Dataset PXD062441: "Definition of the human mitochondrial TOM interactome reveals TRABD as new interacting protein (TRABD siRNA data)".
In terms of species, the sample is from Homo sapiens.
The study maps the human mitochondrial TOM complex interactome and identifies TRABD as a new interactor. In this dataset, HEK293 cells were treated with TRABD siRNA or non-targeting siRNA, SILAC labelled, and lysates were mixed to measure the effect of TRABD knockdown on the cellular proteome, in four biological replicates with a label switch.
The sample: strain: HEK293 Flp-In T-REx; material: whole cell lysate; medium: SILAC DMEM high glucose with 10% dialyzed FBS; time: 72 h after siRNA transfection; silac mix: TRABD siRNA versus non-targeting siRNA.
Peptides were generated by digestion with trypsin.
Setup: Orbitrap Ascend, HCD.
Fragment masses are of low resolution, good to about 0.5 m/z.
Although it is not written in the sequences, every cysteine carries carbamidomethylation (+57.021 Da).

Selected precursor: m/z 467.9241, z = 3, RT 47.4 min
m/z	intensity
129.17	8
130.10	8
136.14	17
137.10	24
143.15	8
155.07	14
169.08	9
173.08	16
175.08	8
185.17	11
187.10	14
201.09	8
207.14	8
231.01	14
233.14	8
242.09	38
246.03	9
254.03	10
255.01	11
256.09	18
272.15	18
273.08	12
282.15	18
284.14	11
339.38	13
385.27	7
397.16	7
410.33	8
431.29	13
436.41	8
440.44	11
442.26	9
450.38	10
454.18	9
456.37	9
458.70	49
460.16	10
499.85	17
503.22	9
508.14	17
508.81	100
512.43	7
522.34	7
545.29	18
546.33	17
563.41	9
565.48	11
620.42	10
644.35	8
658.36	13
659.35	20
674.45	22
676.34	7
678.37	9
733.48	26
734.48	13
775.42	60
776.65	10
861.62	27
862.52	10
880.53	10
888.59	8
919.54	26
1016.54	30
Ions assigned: [(155.07, "y1 +K(+8.01)"), (242.09, "y2 +S"), (454.18, "y4 +PD"), (620.42, "y5 +R(+10.01)"), (733.48, "y6 +L"), (919.54, "y7 +W"), (460.16, "y7++"), (1016.54, "y8 +P"), (508.81, "y8++"), (565.48, "y9++ +L"), (644.35, "y11++ +GT"), (256.09, "b3-NH3"), (137.10, "y1-H2O or b3++"), (734.48, "y6 13C")]
Likeliest peptide: NGTLPWLR(+10.01)PDSK(+8.01)
Probability: 0.99
Theoretical neutral mass: 1400.7531 Da; Error: -1.9 ppm; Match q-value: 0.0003; From protein: S-adenosylmethionine synthase isoform type-2 (MAT2A, P31153); Residues: 170-181; Neutral mass: 1400.750 Da; Residues whose order the peaks leave open: G2-T3, P9-D10